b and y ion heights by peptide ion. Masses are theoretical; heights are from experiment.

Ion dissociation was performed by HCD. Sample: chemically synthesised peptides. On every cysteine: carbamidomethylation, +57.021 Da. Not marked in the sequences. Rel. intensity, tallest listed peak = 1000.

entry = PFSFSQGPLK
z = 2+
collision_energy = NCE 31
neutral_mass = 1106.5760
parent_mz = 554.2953
M/Z	Int.	annotation
147.113	154	y1
245.128	307	b2
260.197	20	y2
332.160	116	b3
357.250	62	y3
414.271	111	y4
432.235	21	y8^2
479.229	15	b4
505.769	22	y9^2
542.330	35	y5
629.362	163	y6
751.341	24	b7
776.430	185	y7
863.462	1000	y8
961.478	19	b9
1010.531	415	y9
$$$$

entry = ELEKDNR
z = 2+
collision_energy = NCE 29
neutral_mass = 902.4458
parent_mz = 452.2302
M/Z	Int.	annotation
175.119	597	y1
266.646	96	y4^2
289.162	1000	y2
387.709	170	y6^2
404.189	378	y3
532.284	574	y4
661.326	945	y5
$$$$

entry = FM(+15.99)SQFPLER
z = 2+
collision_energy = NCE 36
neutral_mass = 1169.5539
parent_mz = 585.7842
M/Z	Int.	annotation
175.119	218	y1
257.653	13	y4^2
295.111	158	b2
304.162	51	y2
382.143	29	b3
417.246	32	y3
510.202	10	b4
514.298	577	y4
661.367	374	y5
789.425	146	y6
876.457	1000	y7
1023.493	24	y8
$$$$

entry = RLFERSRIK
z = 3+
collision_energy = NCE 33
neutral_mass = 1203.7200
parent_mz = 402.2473
M/Z	Int.	annotation
147.113	477	y1
252.169	57	y4^2
260.197	125	y2
270.192	984	b2
330.219	544	y5^2
351.706	414	b5^2
394.741	176	y6^2
395.222	266	b6^2
416.298	115	y3
417.261	1000	b3
468.275	547	y7^2
473.272	267	b7^2
503.330	564	y4
524.817	938	y8^2
529.815	441	b8^2
546.303	698	b4
702.405	27	b5
789.437	84	b6
$$$$

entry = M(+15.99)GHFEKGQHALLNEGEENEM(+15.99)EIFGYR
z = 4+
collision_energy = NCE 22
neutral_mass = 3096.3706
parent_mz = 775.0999
M/Z	Int.	annotation
175.119	220	y1
205.064	4	b2
271.640	21	y4^2
328.182	35	y5^2
338.182	109	y2
342.123	19	b3
392.703	13	y6^2
395.204	670	y3
466.221	164	y7^2
489.191	6	b4
493.910	15	b13^3
530.742	112	y8^2
534.738	28	b9^2
536.924	59	b14^3
542.272	1000	y4
555.932	106	b15^3
570.256	93	b10^2
587.763	161	y9^2
598.946	189	b16^3
626.798	75	b11^2
641.960	183	b17^3
652.285	71	y10^2
655.356	329	y5
679.974	134	b18^3
683.340	122	b12^2
722.988	338	b19^3
722.997	338	y18^3
740.362	128	b13^2
745.317	24	y12^2
746.329	19	b6
772.000	215	b20^3
784.399	319	y6
803.350	37	b7
804.883	151	b14^2
815.014	389	b21^3
833.394	154	b15^2
852.709	112	b22^3
897.915	300	b16^2
901.732	35	b23^3
920.739	23	b24^3
931.434	225	y7
962.436	242	b17^2
975.094	18	b25^3
1019.458	119	b18^2
1060.477	83	y8
1083.979	91	b19^2
1083.992	91	y18^2
1157.497	44	b20^2
1174.520	76	y9
1176.532	14	y20^2
1222.018	62	b21^2
1278.560	21	b22^2
1303.562	22	y10
$$$$

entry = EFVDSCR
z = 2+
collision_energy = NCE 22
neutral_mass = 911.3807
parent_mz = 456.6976
M/Z	Int.	annotation
175.119	22	y1
269.108	4	y4^2
277.118	162	b2
318.642	320	y5^2
335.150	70	y2
376.187	17	b3
392.176	43	y6^2
422.182	320	y3
537.209	1000	y4
636.277	458	y5
783.345	13	y6
$$$$

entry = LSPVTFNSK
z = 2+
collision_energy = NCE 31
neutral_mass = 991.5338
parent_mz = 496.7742
M/Z	Int.	annotation
147.113	182	y1
201.123	232	b2
234.145	37	y2
298.176	40	b3
348.188	47	y3
348.190	47	y6^2
396.716	1000	y7^2
440.232	82	y8^2
495.256	59	y4
596.304	431	y5
695.372	208	y6
792.425	269	y7
879.457	66	y8
$$$$

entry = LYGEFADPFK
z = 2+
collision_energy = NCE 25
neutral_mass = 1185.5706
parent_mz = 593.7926
M/Z	Int.	annotation
147.113	16	y1
277.155	262	b2
294.181	9	y2
334.176	51	b3
362.687	2	y6^2
391.234	171	y3
455.719	2	y8^2
463.219	47	b4
506.261	43	y4
537.251	75	y9^2
577.298	65	y5
610.287	12	b5
681.324	10	b6
724.366	164	y6
796.351	37	b7
853.409	58	y7
893.404	2	b8
910.430	1000	y8
1040.472	7	b9
1073.494	186	y9
$$$$

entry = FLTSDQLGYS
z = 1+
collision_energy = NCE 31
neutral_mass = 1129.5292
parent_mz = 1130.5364
M/Z	Int.	annotation
261.160	1000	b2
269.113	107	y2
326.135	25	y3
362.207	570	b3
439.219	67	y4
449.239	56	b4
564.266	445	b5
682.304	65	y6
692.325	522	b6
805.409	214	b7
862.430	106	b8
1025.494	35	b9
$$$$

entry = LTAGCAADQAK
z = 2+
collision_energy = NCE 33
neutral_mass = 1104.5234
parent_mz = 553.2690
M/Z	Int.	annotation
147.113	181	y1
215.139	435	b2
218.150	69	y2
346.208	123	y3
382.174	118	y7^2
410.685	50	y8^2
461.235	167	y4
496.727	77	y10^2
503.228	32	b5
532.273	277	y5
603.310	441	y6
763.340	228	y7
820.362	730	y8
891.399	1000	y9
992.447	243	y10
$$$$

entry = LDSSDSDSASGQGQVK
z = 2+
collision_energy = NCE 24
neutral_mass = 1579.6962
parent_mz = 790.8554
M/Z	Int.	annotation
147.113	286	y1
229.118	416	b2
246.181	235	y2
316.150	207	b3
374.240	59	y3
403.182	72	b4
431.261	489	y4
518.209	328	b5
532.254	12	y11^2
559.320	102	y5
589.768	27	y12^2
605.241	108	b6
616.341	589	y6
633.284	65	y13^2
676.800	607	y14^2
703.373	1000	y7
720.268	283	b7
734.313	86	y15^2
774.410	513	y8
807.300	141	b8
861.442	710	y9
878.337	171	b9
965.369	98	b10
976.469	544	y10
1022.391	27	b11
1063.501	714	y11
1150.449	141	b12
1178.528	430	y12
1207.471	44	b13
1265.560	266	y13
1335.530	72	b14
1352.592	253	y14
1434.598	112	b15
1467.619	79	y15
$$$$

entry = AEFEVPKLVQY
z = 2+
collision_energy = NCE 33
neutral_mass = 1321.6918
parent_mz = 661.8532
M/Z	Int.	annotation
182.081	220	y1
201.087	600	b2
310.140	126	y2
348.155	239	b3
374.224	12	y6^2
409.208	28	y3
423.758	8	y7^2
477.198	318	b4
522.292	22	y4
576.266	87	b5
650.387	43	y5
747.440	1000	y6
801.414	9	b7
846.508	233	y7
914.498	110	b8
975.551	75	y8
1013.567	91	b9
1122.619	85	y9
1141.625	24	b10
$$$$

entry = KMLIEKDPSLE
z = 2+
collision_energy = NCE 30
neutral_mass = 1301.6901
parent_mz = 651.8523
M/Z	Int.	annotation
148.060	578	y1
260.143	345	b2
261.145	519	y2
348.177	40	y3
373.227	463	b3
429.741	37	b7^2
445.229	902	y4
478.268	59	b8^2
486.311	452	b4
521.784	401	b9^2
522.285	200	y9^2
560.256	250	y5
578.326	861	b10^2
615.353	317	b5
688.351	418	y6
743.448	181	b6
817.394	679	y7
858.475	475	b7
930.478	581	y8
1042.560	254	b9
1043.562	1000	y9
1155.644	114	b10
1174.602	479	y10
$$$$